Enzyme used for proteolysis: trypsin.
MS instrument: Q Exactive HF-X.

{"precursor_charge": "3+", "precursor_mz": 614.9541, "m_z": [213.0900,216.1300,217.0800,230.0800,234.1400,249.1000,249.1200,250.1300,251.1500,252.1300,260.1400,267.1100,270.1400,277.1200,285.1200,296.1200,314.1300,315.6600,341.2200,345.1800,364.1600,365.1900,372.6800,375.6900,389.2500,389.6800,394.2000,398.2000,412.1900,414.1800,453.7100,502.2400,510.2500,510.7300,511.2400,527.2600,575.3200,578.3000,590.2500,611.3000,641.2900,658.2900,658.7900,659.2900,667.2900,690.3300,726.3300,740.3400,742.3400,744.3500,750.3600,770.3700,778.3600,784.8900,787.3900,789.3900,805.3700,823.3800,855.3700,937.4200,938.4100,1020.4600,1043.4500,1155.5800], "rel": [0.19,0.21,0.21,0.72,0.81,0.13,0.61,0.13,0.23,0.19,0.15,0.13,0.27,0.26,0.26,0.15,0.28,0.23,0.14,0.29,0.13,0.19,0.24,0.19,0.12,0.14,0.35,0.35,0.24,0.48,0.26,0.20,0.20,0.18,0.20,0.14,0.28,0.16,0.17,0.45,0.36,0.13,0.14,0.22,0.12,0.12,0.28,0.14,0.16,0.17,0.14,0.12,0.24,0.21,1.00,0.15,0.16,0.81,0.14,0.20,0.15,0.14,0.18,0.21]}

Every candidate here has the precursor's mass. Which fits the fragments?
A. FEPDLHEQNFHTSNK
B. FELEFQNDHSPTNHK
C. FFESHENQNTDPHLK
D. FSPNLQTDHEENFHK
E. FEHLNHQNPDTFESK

E: FEHLNHQNPDTFESK. The number of matched b and y ions is 1 for A, 2 for B, 0 for C, 0 for D and 17 for E.

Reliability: 0.99
Fragment assignments: 216.1300 -> y2-H2O+, 234.1400 -> y2+, 249.1200 -> a2+, 277.1200 -> b2+, 296.1200 -> int(PDT-H2O), 314.1300 -> int(PDT), 345.1800 -> y3-H2O+, 365.1900 -> int(HLN), 389.6800 -> b6++, 412.1900 -> y7++, 414.1800 -> b3+, 453.7100 -> b7++, 510.2500 -> y4+, 510.7300 -> b8++, 527.2600 -> b4+, 611.3000 -> y5+, 641.2900 -> b5+, 658.2900 -> b11-H2O++, 658.7900 -> y11++, 659.2900 -> y11++ M+1, 667.2900 -> b11++, 726.3300 -> y6+, 750.3600 -> a6+, 778.3600 -> b6+, 805.3700 -> b13++, 823.3800 -> y7+, 937.4200 -> y8+, 1020.4600 -> b8+